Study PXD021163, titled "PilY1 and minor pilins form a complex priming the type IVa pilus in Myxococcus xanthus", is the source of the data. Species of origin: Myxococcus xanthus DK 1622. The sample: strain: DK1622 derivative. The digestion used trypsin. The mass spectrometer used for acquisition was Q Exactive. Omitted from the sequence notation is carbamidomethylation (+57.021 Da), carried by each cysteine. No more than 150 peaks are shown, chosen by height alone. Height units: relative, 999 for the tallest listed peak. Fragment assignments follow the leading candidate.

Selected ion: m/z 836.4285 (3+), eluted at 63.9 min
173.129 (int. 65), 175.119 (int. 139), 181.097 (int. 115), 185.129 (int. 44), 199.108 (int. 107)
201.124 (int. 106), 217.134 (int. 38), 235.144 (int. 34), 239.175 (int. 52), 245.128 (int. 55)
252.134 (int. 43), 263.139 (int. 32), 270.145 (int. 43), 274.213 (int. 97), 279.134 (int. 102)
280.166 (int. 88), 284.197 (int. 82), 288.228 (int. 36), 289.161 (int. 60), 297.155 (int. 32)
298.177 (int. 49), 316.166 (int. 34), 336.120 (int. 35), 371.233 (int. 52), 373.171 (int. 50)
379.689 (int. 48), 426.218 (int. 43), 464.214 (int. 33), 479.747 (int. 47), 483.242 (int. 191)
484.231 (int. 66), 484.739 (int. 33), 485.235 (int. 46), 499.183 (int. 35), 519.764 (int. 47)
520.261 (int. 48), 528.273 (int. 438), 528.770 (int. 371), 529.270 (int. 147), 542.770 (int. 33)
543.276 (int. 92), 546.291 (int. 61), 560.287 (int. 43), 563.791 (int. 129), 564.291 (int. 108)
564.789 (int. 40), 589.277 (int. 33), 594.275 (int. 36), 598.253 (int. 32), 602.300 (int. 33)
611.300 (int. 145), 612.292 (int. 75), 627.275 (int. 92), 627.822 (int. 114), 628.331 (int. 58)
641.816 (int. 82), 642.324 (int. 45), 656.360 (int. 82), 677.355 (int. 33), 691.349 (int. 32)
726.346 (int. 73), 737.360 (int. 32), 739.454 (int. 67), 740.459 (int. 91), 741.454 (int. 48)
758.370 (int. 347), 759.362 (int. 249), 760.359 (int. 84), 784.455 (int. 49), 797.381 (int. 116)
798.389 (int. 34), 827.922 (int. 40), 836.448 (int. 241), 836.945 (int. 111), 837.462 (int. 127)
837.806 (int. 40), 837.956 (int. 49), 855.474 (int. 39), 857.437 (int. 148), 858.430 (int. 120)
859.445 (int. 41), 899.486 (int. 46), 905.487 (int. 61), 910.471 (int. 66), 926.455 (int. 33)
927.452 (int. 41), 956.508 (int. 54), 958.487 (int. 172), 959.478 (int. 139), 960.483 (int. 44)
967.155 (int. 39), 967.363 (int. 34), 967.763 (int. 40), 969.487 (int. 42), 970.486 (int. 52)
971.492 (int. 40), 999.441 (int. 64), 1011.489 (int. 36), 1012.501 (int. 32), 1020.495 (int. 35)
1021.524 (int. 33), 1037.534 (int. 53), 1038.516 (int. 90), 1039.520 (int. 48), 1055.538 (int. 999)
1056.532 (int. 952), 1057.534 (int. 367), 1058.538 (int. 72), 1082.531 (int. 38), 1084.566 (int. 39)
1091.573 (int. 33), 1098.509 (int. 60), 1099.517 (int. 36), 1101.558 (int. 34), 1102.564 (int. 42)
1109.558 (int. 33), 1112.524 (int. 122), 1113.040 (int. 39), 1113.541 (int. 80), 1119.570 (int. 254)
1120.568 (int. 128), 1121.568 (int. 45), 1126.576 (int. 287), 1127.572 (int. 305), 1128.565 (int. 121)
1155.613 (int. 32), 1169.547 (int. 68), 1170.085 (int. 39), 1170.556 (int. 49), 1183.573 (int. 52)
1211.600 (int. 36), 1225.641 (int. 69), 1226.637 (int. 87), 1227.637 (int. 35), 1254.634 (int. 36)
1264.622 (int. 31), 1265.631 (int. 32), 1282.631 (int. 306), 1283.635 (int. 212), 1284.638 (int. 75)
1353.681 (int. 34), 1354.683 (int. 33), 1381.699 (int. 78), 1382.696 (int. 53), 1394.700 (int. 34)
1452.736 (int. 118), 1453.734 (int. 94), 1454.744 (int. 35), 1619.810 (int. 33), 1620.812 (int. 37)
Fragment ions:
internal LS-CO: 173.129
y1: 175.119
internal PT-H2O: 181.097
internal AL: 185.129
internal PT: 199.108
internal LS: 201.124
internal YV-CO: 235.144
internal APT-H2O: 252.134
internal YV: 263.139
internal APT: 270.145
internal PTV-H2O: 280.166
b3: 284.197
y2: 289.161
internal PTV: 298.177
internal DGY: 336.120
b4: 371.233
internal LSGD: 373.171
y6 2+: 379.689
y3: 426.218
internal KDGY: 464.214
y8 2+: 479.747
y4: 483.242
internal DGYY: 499.183
y9-NH3 2+: 519.764
y9-NH3 2+ iso1: 520.261
y9 2+: 528.273
y9 2+ iso1: 528.770
y9 2+ iso2: 529.270
b6: 543.276
b11 2+: 560.287
y10 2+: 563.791
y10 2+ iso1: 564.291
y10 2+ iso2: 564.789
y5-NH3: 594.275
y5: 611.300
b12 2+: 641.816
b7: 656.360
b13 2+: 691.349
y6: 758.370
b8: 784.455
y7: 857.437
b9: 899.486
y16 2+: 926.455
b10: 956.508
y8: 958.487
y9-H2O: 1037.534
y9-NH3: 1038.516
y9-NH3 iso1: 1039.520
y9: 1055.538
y9 iso1: 1056.532
y9 iso2: 1057.534
y9 iso3: 1058.538
a11: 1091.573
b11-H2O: 1101.558
b11-H2O iso1: 1102.564
y10-NH3: 1109.558
b11: 1119.570
b11 iso1: 1120.568
b11 iso2: 1121.568
y10: 1126.576
y10 iso1: 1127.572
y11: 1225.641
y11 iso1: 1226.637
y11 iso2: 1227.637
a12: 1254.634
b12-H2O: 1264.622
b12-H2O iso1: 1265.631
b12: 1282.631
b12 iso1: 1283.635
b12 iso2: 1284.638
b13: 1381.699
b13 iso1: 1382.696
b14: 1452.736
b14 iso1: 1453.734
b14 iso2: 1454.744
Candidate peptides:
  VALSGDLKDGYYVAPTVFQGHNR	near certain, 99%
Modified residues: none
Chemical formula: C113H171N31O34
Error: +1.3 ppm
Backbone bonds with an ion: 19 of 22
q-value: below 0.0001
Taxon: Myxococcus xanthus
Neutral mass: 2506.264 Da